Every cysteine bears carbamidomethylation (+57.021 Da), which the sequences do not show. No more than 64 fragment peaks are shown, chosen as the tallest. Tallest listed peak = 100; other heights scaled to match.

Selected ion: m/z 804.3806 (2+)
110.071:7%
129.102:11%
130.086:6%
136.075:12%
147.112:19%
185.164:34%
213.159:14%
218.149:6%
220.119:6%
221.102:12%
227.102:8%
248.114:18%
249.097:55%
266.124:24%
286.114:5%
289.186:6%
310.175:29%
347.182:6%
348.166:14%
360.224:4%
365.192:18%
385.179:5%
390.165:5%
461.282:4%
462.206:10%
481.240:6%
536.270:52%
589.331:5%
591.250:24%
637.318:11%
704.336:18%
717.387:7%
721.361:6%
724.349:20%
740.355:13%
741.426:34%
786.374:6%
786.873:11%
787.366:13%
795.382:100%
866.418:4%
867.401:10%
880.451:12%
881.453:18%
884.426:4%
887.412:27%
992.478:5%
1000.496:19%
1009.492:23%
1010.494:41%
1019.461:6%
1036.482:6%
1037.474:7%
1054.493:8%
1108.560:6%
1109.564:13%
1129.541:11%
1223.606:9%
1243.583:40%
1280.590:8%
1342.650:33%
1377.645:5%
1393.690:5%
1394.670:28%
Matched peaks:
mz,ion
795.382,p-H2O 2+
249.097,b(2)-NH3
536.270,y(4)
1243.583,y(10)
1342.650,y(11)
310.175,y(2)
887.412,y(7)
266.124,b(2)
591.250,b(5)-NH3
724.349,y(6)
1000.496,y(8)
147.112,y(1)
248.114,b(2)-H2O
704.336,b(6)-NH3
365.192,b(3)
348.166,b(3)-NH3
740.355,y(12) 2+
136.075,Y immonium
1129.541,y(9)
129.102,y(1)-H2O
637.318,y(5)
867.401,b(7)-NH3
462.206,b(4)-NH3
1054.493,b(9)-H2O
1280.590,b(11)-H2O
227.102,internal-PE
110.071,H immonium
130.086,y(1)-NH3
721.361,b(6)
347.182,b(3)-H2O
390.165,internal-PEY
884.426,b(7)
866.418,b(7)-H2O
Candidate sequences: {"QHVNELYSTPEYK": 0.90}
Elemental formula: C72H106N18O24
Calculated mass: 1606.7627 Da
Mass error: -10.0 ppm
Explained intensity: 64%
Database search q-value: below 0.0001
Neutral mass: 1606.747 Da
Further peaks fit a co-eluting peptide: IVGNNVEYQQTAAAK, 2+, precursor 803.41. Ions: b(2) 213.159, y(2) 218.149, y(3) 289.186, y(4) 360.224, y(6) 589.331, y(7) 717.387, y(8) 880.451, y(9) 1009.492, y(10) 1108.560

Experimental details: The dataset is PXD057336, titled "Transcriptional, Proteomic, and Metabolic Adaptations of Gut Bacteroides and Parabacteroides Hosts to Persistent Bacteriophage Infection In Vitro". The enzyme used for digestion was trypsin. Instrument: Orbitrap Exploris 480 (fragmentation by HCD).